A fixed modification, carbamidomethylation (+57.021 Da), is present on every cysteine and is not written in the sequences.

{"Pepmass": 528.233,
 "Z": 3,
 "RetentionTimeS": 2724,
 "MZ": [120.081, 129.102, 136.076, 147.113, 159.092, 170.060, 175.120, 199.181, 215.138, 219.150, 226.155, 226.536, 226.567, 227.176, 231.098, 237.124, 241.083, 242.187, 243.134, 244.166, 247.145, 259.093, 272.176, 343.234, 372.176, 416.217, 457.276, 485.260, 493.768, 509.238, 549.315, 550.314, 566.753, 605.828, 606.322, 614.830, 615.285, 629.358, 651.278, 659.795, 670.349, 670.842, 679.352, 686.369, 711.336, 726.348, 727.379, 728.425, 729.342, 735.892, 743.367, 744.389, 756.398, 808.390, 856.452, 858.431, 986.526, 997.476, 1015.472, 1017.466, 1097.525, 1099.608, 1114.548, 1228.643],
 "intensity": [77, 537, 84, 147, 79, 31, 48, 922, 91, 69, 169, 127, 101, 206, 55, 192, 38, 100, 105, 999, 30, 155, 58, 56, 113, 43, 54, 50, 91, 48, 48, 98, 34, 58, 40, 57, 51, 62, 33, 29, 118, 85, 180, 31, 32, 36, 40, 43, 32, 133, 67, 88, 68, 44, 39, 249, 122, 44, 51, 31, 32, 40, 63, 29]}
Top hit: TYWDGCNHGFAVR (0.90)
Modifications: only the fixed ones | Theoretical neutral mass: 1581.6783 Da | Bonds covered: 6 of 12 | Source protein: Dienelactone hydrolase domain-containing protein (FOMPIDRAFT_97218, S8E9J1) | Residues: 215-227
Matched peaks:
mz,ion
120.081,imm. F
136.076,imm. Y
159.092,imm. W
175.120,y1
237.124,a2
509.238,y9^2+
549.315,y5
566.753,y10^2+
651.278,y11-17^2+
659.795,y11^2+
686.369,y6
1017.466,y9
Apparently also in the isolation window: LLEELKNDTANVPK, charge 3, m/z 528.63; its peaks: y1 147.113, b2 227.176, y2 244.166, y3 343.234, y4 457.276, b4 485.260, y6 629.358, y7 744.389, y8 858.431, y9 986.526, y10 1099.608

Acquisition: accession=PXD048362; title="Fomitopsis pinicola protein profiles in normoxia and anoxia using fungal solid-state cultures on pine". The origin of the sample is Fomitopsis pinicola. Digestion enzyme: trypsin. Spectra from Orbitrap Exploris 480.